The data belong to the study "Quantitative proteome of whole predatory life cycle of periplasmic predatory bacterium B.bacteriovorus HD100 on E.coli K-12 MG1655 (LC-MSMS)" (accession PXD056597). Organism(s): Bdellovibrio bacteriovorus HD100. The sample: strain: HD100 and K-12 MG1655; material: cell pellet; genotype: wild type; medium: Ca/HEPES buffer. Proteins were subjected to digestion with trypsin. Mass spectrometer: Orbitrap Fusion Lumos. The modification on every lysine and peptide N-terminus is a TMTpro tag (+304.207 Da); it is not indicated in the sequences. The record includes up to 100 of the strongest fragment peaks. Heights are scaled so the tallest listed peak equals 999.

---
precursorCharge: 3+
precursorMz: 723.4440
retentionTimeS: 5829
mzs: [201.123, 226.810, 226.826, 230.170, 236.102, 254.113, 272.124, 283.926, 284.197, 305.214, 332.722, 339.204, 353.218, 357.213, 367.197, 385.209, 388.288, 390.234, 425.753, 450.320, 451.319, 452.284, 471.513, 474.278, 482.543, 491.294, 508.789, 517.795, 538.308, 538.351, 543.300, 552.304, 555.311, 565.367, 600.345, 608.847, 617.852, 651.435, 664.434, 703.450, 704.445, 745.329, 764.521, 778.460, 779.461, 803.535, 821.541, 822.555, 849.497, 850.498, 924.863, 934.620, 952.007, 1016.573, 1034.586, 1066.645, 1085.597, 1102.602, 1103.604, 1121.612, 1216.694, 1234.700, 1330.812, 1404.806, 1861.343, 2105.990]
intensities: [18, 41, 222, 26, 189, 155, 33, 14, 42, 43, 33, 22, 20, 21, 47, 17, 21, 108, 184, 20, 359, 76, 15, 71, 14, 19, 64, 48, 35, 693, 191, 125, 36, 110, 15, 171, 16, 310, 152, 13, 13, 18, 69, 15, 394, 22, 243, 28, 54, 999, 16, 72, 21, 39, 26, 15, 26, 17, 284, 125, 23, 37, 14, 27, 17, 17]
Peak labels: 201.123 (internal SI) | 254.113 (internal PSS-H2O) | 272.124 (internal PSS) | 284.197 (internal ILG) | 305.214 (cleaved tag) | 385.209 (internal PSSI) | 451.319 (y1) | 452.284 (b1) | 538.351 (y2) | 555.311 (internal PSSILG) | 565.367 (b2) | 651.435 (y3) | 664.434 (b3) | 764.521 (y4) | 779.461 (b4) | 803.535 (y5-H2O) | 821.541 (y5) | 850.498 (b5) | 934.620 (y6) | 1016.573 (b7-H2O) | 1034.586 (b7) | 1103.604 (b8-H2O) | 1121.612 (b8) | 1216.694 (b9-H2O) | 1234.700 (b9) | 1404.806 (b11)
Peptide call: FLVDAPSSILGLLSK 99%
Mods: only the fixed ones; Monoisotopic mass: 2167.3113 Da; Intensity explained: 68%; Backbone bonds with an ion: 13 of 14; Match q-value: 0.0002; Source protein: Schlafen group 3-like DNA/RNA helicase domain-containing protein (Bd2676, Q6MJU2); Position in protein: 13-27; Precursor neutral mass: 2167.310 Da